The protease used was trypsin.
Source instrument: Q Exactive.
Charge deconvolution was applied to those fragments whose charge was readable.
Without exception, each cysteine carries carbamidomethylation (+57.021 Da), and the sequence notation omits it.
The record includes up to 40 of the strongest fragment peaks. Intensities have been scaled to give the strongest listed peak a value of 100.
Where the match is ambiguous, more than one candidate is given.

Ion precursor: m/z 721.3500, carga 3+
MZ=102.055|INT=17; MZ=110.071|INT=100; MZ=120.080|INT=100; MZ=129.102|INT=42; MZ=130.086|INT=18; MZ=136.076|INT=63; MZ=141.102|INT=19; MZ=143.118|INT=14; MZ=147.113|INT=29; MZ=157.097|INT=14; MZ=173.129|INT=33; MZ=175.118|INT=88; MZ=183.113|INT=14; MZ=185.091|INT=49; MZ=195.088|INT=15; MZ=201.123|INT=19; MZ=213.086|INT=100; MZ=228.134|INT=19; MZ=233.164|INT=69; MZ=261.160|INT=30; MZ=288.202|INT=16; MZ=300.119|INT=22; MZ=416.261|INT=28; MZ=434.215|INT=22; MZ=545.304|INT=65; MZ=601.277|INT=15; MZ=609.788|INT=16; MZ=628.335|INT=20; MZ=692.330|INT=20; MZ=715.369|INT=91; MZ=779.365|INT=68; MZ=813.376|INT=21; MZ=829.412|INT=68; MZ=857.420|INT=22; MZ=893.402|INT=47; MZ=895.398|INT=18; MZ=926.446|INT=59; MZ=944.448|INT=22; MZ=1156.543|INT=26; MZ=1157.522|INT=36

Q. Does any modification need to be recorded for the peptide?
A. Yes, namely oxidation on M15.

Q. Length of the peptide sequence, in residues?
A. Its length is 19 residues.

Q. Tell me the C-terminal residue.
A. Arginine (R).

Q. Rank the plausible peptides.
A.
1. IFTMHGGLSPDLNSM[+15.9949]EQIR	very strong, 99%

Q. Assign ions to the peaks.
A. 175.118: y1+, 288.202: y2+, 416.261: y3+, 545.304: y4+, 692.330: y5+, 779.365: y6+, 893.402: y7+, 609.788: y10++, 261.160: b2+, 857.420: b8+, 944.448: b9+, 1156.543: b11+, 628.335: y5-CH4SO+, 715.369: y6-CH4SO+, 829.412: y7-CH4SO+, 601.277: y10-NH3++, 926.446: b9-H2O+, 233.164: a2+, 157.097: int. SP-CO, 173.129: int. LS-CO, 183.113: int. LS-H2O, 185.091: int. SP, 195.088: int. HG, 201.123: int. LS, 213.086: int. PD, 228.134: int. LN, 300.119: int. SPD, 102.055: imm E, 110.071: imm H, 120.080: imm F